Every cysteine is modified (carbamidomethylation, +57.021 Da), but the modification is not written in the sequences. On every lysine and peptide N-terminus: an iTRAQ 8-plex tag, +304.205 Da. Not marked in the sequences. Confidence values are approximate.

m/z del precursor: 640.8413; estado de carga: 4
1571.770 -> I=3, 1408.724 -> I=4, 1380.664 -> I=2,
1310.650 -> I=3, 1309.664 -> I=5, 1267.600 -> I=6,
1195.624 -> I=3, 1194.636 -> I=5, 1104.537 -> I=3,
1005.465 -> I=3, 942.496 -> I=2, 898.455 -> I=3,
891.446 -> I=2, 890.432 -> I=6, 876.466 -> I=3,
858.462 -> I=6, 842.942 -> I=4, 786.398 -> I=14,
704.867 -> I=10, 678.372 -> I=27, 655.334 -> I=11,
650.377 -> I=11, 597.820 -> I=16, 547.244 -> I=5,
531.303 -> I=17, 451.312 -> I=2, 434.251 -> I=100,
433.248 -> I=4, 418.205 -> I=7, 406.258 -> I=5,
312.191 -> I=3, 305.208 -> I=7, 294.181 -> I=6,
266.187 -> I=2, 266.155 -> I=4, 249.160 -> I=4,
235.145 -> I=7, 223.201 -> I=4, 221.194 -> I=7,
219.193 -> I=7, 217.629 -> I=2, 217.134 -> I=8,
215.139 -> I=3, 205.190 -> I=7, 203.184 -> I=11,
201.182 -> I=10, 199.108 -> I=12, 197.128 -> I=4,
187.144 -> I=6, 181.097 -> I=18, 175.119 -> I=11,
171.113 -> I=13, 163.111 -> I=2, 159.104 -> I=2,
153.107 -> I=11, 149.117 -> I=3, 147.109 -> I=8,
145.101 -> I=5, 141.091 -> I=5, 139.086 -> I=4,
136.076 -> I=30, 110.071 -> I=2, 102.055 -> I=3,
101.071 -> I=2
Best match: EPFPTIYVDSQKENER
Match confidence: very strong
Alternative assignments: nothing close
Modified residues: only the fixed ones
Calculated monoisotopic mass: 2559.3430 Da
Error: -2.7 ppm
Matched intensity: 69%
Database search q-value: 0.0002
Protein's organism: Capra hircus
Order not shown by the fragments: P4-T5, S10-K12, N14-E15
Fragment annotation:
m/z 434.251: b1
m/z 136.076: imm(Y)
m/z 678.372: b3
m/z 181.097: internal PT-H2O
m/z 531.303: b2
m/z 597.820: y7++
m/z 786.398: y10++
m/z 171.113: internal PT-CO
m/z 199.108: internal PT
m/z 655.334: y8++
m/z 650.377: a3
m/z 175.119: y1
m/z 704.867: y9++
m/z 418.205: y3
m/z 187.144: internal TI-CO
m/z 858.462: b5-H2O
m/z 294.181: internal PTI-H2O
m/z 547.244: y4
m/z 1309.664: y8
m/z 406.258: a1
m/z 1194.636: y7
m/z 842.942: y11++
m/z 1408.724: y9
m/z 197.128: internal TI-H2O
m/z 215.139: internal TI
m/z 312.191: internal PTI
m/z 876.466: b5
m/z 102.055: imm(E)
m/z 1571.770: y10
m/z 101.071: imm(Q)

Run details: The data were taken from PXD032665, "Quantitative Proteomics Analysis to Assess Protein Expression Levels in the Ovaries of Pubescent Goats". organism=Capra hircus. The study compares ovarian protein abundance between prepubertal and pubertal goats of an indigenous breed to find proteins linked to puberty onset. Left ovaries from three prepubertal and three pubertal goats were labelled with iTRAQ, pooled and analysed together by LC-MS/MS. enzyme=trypsin. The instrument in this experiment was Q Exactive HF.